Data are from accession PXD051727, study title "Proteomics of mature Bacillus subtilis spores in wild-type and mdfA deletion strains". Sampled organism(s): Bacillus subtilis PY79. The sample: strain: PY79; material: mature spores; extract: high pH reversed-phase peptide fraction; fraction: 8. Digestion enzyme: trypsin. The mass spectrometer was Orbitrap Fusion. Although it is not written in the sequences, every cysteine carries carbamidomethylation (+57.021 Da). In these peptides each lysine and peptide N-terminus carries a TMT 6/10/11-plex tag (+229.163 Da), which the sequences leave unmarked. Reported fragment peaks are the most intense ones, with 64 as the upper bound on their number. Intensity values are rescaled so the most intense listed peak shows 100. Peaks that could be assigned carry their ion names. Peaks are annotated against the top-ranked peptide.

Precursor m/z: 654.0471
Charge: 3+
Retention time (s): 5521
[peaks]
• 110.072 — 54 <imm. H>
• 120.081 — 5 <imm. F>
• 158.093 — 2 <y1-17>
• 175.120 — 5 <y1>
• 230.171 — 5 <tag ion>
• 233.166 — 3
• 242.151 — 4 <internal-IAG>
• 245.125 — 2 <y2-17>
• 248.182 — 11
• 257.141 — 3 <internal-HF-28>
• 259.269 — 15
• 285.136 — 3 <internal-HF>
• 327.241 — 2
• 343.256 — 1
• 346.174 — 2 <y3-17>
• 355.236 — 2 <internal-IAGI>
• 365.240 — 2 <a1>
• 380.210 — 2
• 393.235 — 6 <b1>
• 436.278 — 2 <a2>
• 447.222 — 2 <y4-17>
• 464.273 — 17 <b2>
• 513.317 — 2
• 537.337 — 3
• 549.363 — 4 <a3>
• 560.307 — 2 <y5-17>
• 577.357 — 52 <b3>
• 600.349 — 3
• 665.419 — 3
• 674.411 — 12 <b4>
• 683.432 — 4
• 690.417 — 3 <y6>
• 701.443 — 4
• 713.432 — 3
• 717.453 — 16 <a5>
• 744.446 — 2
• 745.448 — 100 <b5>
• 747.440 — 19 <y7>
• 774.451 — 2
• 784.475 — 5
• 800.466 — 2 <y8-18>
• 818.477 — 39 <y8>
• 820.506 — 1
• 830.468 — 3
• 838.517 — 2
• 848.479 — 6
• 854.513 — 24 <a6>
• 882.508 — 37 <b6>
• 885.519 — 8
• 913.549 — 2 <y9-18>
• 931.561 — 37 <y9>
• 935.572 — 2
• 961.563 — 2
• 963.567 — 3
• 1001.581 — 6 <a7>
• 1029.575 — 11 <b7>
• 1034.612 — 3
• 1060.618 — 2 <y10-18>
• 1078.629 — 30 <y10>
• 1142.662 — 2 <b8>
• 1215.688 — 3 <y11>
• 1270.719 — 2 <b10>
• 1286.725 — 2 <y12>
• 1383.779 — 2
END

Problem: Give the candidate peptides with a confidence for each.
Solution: YALPAHFIAGILTTSR - confident, 99%